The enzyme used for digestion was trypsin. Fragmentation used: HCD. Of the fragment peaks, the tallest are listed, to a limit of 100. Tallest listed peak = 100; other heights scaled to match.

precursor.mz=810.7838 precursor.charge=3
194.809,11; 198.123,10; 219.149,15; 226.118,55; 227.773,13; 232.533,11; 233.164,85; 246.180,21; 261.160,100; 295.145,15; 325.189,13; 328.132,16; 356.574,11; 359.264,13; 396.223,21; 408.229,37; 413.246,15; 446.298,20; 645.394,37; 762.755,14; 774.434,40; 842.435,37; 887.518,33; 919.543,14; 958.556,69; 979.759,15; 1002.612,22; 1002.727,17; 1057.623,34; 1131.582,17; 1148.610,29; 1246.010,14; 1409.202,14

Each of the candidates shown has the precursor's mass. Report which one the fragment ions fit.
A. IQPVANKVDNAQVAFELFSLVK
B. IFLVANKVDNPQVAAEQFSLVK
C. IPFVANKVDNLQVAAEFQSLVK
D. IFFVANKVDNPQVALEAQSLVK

Choice D, IFFVANKVDNPQVALEAQSLVK. Matched b and y ions per candidate: 3 for A, 4 for B, 3 for C and 12 for D.

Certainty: 99%
Peak identities: 246.180 [y2], 359.264 [y3], 446.298 [y4], 645.394 [y6], 774.434 [y7], 887.518 [y8], 958.556 [y9], 1057.623 [y10], 261.160 [b2], 408.229 [b3], 919.543 [b8], 1148.610 [b10], 1131.582 [b10-17], 233.164 [a2], 198.123 [int(PQ-28)], 226.118 [int(PQ)], 295.145 [int(FF)], 325.189 [int(PQV)], 396.223 [int(PQVA)]